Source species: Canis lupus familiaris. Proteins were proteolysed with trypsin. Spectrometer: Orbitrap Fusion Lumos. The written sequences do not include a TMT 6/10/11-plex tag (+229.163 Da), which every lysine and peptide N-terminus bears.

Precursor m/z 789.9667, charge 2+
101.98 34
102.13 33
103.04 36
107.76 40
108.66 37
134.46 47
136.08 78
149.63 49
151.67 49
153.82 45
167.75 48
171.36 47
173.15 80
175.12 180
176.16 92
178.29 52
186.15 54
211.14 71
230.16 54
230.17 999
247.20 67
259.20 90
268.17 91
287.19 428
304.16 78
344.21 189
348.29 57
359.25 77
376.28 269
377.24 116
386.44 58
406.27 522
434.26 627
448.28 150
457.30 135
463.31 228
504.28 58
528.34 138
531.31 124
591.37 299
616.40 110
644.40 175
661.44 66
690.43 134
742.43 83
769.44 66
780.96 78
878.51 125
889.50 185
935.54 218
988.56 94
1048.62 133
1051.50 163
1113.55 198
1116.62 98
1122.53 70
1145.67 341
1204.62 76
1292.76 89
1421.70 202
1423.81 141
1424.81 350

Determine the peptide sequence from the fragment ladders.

The neutral mass of the precursor (m/z 789.9667, 2+) is 1577.919 Da.

y ladder from the C-terminus, baseline water + proton = 19.018:
y1 376.28: +357.26 = K(+229.16)
y2 463.31: +87.03 = S
y3 591.37: +128.06 = Q
y4 690.43: +99.06 = V
y6 878.51: +188.08 = possibly G + M, or S + T (order not shown)
y7 935.54: +57.03 = G
y8 1048.62: +113.08 = L/I
y9 1145.67: +97.05 = P
Difference between MH+ and the last y ion: 433.26 = possibly F + G, after taking off the terminal +229.16 (order not shown)

b ions, from the N-terminus, starting at a proton (1.007):
b1 287.19: +286.18 = G with the terminal +229.16
b2 434.26: +147.07 = F
b3 531.31: +97.05 = P
b4 644.40: +113.09 = L/I
b 889.50: +245.10 = possibly M + N (order not shown)
b 988.56: +99.06 = V
b 1116.62: +128.06 = Q
Between the last b ion and the whole peptide (MH+ - H2O): 444.30 = possibly K(+229.16) + S (order not shown)

Reading, N- to C-terminus: GFPLG[188.08]VQSK (unresolved stretches are given as masses). Any L could be I.

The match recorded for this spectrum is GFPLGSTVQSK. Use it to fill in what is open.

188.08: ST, 188.080 by calculation
The whole peptide comes to 1577.918 Da, against 1577.919 measured.

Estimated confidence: 99%
Labelled peaks: y1 +K at 376.28 | y2 +S at 463.31 | y3 +Q at 591.37 | y4 +V at 690.43 | y6 +ST at 878.51 | y7 +G at 935.54 | y8 +L at 1048.62 | y9 +P at 1145.67 | b1 +G at 287.19 | b2 +F at 434.26 | b3 +P at 531.31 | b4 +L at 644.40 | b7 +GST at 889.50 | b8 +V at 988.56 | b9 +Q at 1116.62 | y1-NH3 at 359.25 | a1 at 259.20 | a2 at 406.27 | a4 at 616.40 | parent-H2O^2 at 780.96 | int(PL) at 211.14 | int(PLG) at 268.17 | tag ion at 230.17